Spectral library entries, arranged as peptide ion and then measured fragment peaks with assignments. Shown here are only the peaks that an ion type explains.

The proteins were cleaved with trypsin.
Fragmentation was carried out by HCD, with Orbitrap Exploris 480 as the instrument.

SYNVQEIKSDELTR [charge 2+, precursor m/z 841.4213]
175.119 273 y1
186.123 191 int NV-28
214.118 421 int NV
223.107 368 a2
251.102 258 b2
337.149 97 a3
365.145 665 b3
389.249 95 y3
436.219 174 a4
447.186 93 b4-17
464.212 306 b4
518.292 293 y4
592.272 97 b5
601.308 147 y10-17(2+)
609.820 185 y10(2+)
615.310 121 y5-18
633.318 124 y5
659.354 319 y11(2+)
707.866 84 y12-17(2+)
716.374 608 y12(2+)
720.351 690 y6
797.903 96 y13(2+)
832.414 587 p-18(2+)
834.401 99 b7
848.445 779 y7
961.531 588 y8
1090.571 692 y9
1164.556 121 b10
1201.600 202 y10-17
1218.632 999 y10
1317.702 217 y11
1431.745 132 y12
Confidence: almost certain

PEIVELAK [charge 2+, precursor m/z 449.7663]
101.107 16 Imm-K
102.055 34 Imm-E
129.102 307 y1-18
130.086 222 y1-17
147.113 411 y1
157.133 13 int LA-28
185.130 14 int LA
185.165 37 int IV-28
199.107 759 a2
200.139 60 y2-18
201.123 27 y2-17
213.159 58 int IV
215.139 34 int EI-28
218.150 257 y2
227.102 931 b2
229.118 68 int VE
243.134 63 int EI
312.191 22 a3
314.169 30 int ELA
324.191 28 int EIV-18
331.233 216 y3
340.186 260 b3
342.202 229 int EIV
413.239 74 int VELA
439.255 89 b4
440.760 61 p-18(2+)
442.266 43 y4-18
455.285 67 int IVEL
460.276 196 y4
471.244 97 int EIVE
540.302 32 a5
550.286 22 b5-18
559.344 398 y5
568.297 211 b5
653.384 46 a6
672.428 999 y6
681.381 93 b6
724.421 14 a7
752.419 21 b7
783.460 88 y7-18
801.470 948 y7
Confidence: almost certain

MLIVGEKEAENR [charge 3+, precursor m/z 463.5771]
104.053 618 Imm-M
175.119 288 y1
217.137 999 a2
245.133 310 b2
289.162 177 y2
373.694 148 y6(2+)
466.725 555 y8(2+)
489.238 216 y4
516.259 838 y9(2+)
572.800 718 y10(2+)
618.280 287 y5
629.343 389 y11(2+)
746.383 178 y6
932.443 513 y8
1031.509 133 y9
Confidence: almost certain